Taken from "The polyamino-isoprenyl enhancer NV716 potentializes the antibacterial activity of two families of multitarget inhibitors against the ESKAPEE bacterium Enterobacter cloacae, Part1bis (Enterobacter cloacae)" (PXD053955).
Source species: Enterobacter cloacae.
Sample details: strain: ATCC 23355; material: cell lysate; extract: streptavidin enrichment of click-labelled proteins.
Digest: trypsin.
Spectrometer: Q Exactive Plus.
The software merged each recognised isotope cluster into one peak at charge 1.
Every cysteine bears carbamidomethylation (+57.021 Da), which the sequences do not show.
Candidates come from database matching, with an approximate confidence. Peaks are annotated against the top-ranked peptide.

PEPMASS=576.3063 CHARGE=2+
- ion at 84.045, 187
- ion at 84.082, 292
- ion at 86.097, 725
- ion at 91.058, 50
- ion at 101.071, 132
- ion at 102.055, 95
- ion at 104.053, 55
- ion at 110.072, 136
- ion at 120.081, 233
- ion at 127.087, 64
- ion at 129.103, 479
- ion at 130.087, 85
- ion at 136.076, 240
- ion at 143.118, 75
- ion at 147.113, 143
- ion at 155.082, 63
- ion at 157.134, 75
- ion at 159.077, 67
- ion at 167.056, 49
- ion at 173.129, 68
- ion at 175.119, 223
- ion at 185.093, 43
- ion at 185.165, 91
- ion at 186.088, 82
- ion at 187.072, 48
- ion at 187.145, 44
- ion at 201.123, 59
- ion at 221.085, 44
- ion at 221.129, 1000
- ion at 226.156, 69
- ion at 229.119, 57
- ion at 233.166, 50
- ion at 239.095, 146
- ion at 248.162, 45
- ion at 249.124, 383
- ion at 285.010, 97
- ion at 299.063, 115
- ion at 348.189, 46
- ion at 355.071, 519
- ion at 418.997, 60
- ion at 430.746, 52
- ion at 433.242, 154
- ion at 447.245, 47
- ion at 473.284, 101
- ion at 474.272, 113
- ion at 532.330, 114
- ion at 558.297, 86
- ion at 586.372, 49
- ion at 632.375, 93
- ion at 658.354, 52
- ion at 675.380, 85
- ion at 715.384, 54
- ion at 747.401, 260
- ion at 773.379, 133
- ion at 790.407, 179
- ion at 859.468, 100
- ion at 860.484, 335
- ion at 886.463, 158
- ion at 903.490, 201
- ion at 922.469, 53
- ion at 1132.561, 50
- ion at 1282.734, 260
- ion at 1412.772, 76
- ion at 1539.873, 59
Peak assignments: 147.113 (y1 +K), 248.162 (y2 +T), 433.242 (y4 +GQ), 675.380 (y6 +AK(carb)), 790.407 (y7 +D), 903.490 (y8 +L), 249.124 (b2 +TF), 129.103 (y1-18), 130.087 (y1-17), 658.354 (y6-17), 773.379 (y7-17), 886.463 (y8-17), 221.129 (a2), 84.045 (immonium Q-17), 84.082 (immonium K-17), 86.097 (immonium L/I), 101.071 (immonium Q), 120.081 (immonium F)
Best match: TFLDAK(carb)GQTK, 90%
Elemental formula: C50H82N14O17 | Precursor error: -0.2 ppm | Matched intensity: 50% | Bonds covered: 6 of 9 | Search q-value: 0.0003